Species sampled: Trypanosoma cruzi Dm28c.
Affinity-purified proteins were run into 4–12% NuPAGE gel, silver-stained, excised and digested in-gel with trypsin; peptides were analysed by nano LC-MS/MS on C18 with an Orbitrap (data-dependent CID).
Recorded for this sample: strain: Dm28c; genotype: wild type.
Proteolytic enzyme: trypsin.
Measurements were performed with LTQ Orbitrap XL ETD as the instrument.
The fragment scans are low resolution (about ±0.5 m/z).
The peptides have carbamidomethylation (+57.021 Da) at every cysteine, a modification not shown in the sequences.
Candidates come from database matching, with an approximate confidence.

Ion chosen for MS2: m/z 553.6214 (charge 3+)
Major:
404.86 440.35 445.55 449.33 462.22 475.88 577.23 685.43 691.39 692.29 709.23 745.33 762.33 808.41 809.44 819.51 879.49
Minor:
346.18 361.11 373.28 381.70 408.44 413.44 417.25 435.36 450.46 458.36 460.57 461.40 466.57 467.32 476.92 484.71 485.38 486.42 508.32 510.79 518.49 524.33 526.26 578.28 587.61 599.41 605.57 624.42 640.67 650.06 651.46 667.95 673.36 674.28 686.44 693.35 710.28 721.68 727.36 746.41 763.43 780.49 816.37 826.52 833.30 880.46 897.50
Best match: ELNKLEVAANDTWR
Est. probability: 0.99
Competing matches: nothing close
Modifications: none
Formula: C72H115N21O24
Calculated monoisotopic mass: 1657.8424 Da
Bond coverage: 9 of 13
Protein match: p27 protein (TCDM_11018, V5AL49)
Protein positions: 192-205
Taxon: Trypanosoma cruzi
Order taken from the database: E1-L2, N3-K4, L5-E6, W13-R14
Marked peaks: 361.11 y2, 462.22 y3, 577.23 y4, 691.39 y5, 762.33 y6, 833.30 y7, 417.25 y7^2+, 587.61 y10^2+, 709.23 y12^2+, 727.36 b6, 826.52 b7, 897.50 b8, 449.33 b8^2+, 484.71 b9^2+, 599.41 b11^2+, 650.06 b12^2+, 674.28 y5-NH3, 745.33 y6-NH3, 808.41 b7-H2O, 440.35 b8-H2O^2+, 475.88 b9-H2O^2+, 692.29 y5 13C, 746.41 y6-NH3 13C, 763.43 y6 13C, 809.44 b7-H2O 13C